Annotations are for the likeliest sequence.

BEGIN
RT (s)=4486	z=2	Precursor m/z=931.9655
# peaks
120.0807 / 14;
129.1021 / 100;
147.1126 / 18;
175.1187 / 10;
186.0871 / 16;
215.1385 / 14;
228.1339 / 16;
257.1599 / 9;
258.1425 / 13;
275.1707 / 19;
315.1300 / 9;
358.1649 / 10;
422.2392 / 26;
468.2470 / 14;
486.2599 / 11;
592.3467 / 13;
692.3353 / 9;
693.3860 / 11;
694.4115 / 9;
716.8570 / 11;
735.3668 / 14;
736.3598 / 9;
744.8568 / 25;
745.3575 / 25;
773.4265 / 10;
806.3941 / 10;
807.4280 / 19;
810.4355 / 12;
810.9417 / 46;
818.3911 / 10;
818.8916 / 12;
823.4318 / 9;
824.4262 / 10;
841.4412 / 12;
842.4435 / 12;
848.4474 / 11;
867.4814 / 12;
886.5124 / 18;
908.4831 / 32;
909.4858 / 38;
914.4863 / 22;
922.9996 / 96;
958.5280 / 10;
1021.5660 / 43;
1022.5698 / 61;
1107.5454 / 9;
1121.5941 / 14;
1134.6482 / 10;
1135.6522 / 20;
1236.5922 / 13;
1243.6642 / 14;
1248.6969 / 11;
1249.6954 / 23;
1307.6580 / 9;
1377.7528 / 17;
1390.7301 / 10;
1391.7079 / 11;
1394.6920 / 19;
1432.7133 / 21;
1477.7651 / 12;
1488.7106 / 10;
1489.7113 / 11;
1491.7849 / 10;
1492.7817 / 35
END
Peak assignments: y1 +R = 175.12 | y6 = 773.43 | y7 +L = 886.51 | y10 +DEI = 1243.66 | y11 +F = 1390.73 | y12 +S = 1477.77 | b2 +GQ = 186.09 | b3 +E = 315.13 | immonium F = 120.08
Possible sequences:
#1 GQEASFDEILENVKQR 90%
Calculated mass: 1861.9170 Da
Precursor error: -0.3 ppm
Explained intensity: 9%
Bonds covered: 8 of 15
Precursor neutral mass: 1861.916 Da
Residues whose order the peaks leave open: G1-Q2, D7-I9, E11-Q15
Likely co-fragmented peptide: ELKDQNILTNTGLFQK/2 at m/z 931.50, with y1 = 147.11 | y2 = 275.17 | y3 = 422.24 | y5 = 592.35 | b7 = 841.44 | y8 = 908.48 | y9 = 1021.57 | y10 = 1134.65 | y11 = 1248.70 | y13 = 1491.78

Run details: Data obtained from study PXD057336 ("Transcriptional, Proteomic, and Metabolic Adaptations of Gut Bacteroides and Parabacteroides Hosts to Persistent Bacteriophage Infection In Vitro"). Protease for the digest: trypsin. Instrument: Orbitrap Exploris 480, HCD.